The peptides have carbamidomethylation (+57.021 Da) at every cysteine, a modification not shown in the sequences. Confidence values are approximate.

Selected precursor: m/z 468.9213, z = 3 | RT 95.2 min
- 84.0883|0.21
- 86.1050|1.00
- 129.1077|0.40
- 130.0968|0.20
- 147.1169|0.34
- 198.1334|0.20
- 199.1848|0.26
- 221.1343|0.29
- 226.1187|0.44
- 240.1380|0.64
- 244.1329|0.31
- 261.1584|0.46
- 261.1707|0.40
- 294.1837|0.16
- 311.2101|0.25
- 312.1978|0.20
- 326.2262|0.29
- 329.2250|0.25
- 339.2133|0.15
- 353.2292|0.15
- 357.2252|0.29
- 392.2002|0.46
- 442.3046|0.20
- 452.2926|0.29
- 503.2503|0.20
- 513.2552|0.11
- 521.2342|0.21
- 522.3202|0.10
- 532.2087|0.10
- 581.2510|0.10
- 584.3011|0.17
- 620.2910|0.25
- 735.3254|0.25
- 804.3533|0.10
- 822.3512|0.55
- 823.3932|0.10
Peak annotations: y1+ 147.1169; y3+ 261.1584; y4+ 392.2002; y5+ 521.2342; y6+ 620.2910; y7+ 735.3254; y8+ 822.3512; b4+ 357.2252; y3-NH3+ 244.1329; y8-H2O+ 804.3533; b3-H2O+ 240.1380; b4-H2O+ 339.2133; b5-H2O+ 452.2926
Sequence: LGSVLLSDVEMGGK, probability 0.99
Modifications: none | Molecular formula: C60H105N15O21S | Precursor error: +6.4 ppm | Share of listed intensity explained: 43% | Bonds covered: 8 of 13 | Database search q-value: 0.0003 | Order taken from the database: L1-V4

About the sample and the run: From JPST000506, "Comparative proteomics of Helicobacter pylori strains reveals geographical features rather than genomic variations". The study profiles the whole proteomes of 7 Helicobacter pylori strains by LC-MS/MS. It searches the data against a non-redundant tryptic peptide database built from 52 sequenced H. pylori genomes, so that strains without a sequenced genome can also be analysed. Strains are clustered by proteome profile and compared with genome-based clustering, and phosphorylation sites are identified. Recorded for this sample: organism: Helicobacter pylori. The protease used was trypsin.